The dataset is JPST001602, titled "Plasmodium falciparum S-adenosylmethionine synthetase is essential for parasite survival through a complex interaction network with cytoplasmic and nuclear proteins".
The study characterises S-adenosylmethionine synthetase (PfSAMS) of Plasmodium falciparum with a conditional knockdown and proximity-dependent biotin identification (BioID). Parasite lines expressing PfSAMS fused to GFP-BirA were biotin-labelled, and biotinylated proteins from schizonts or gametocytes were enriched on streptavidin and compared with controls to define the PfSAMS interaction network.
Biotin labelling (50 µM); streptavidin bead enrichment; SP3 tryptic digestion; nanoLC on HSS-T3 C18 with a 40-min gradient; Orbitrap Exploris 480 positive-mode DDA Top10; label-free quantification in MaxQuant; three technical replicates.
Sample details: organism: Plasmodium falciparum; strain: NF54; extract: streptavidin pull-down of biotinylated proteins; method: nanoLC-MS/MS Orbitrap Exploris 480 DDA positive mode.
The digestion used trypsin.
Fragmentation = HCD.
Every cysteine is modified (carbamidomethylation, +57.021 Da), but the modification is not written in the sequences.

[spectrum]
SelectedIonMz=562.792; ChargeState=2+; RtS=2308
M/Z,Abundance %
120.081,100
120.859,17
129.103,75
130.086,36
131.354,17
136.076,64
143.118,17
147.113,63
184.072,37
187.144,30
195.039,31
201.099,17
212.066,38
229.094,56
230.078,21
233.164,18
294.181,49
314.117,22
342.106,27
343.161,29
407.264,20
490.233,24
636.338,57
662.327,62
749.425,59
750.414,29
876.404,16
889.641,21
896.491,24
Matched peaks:
mz,ion
147.113,y1
294.181,y2
407.264,y3
636.338,y5
749.425,y6
896.491,y7
229.094,b2
129.103,y1-H2O
130.086,y1-NH3
212.066,b2-NH3
201.099,a2
230.078,int. ND
343.161,int. LND
490.233,int. FLND
120.081,Imm-F
Match: NNFLNDLFK - 99%
Theoretical neutral mass: 1123.5662 Da
Cleavages seen: 6 of 8